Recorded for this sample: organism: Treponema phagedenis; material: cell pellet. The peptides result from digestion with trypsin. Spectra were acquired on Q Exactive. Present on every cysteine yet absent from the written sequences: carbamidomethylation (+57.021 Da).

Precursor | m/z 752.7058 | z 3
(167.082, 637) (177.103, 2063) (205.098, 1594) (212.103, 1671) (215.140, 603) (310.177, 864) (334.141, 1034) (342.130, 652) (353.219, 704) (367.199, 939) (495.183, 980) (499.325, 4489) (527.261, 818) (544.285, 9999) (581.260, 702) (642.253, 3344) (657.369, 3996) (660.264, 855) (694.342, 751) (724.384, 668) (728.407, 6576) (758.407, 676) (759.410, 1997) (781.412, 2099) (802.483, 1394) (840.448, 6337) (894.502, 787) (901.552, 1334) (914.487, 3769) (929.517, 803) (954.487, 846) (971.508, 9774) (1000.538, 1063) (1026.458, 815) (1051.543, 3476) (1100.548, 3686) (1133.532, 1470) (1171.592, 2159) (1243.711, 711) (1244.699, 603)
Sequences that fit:
- LGLCTCSINQNTLTEQIYK (weak)
Marked peaks: {"y2": 310.177, "b5-H2O": 527.261, "y12-NH3++": 724.384, "y6": 781.412, "y7": 894.502}
Probably co-isolated: GFEAEGWALPGAGSR (2+, m/z 752.86): b2 205.098, b3 334.141, y6 544.285, y7 657.369, y8 728.407, y9 914.487, y10 971.508, y11 1100.548, y12 1171.592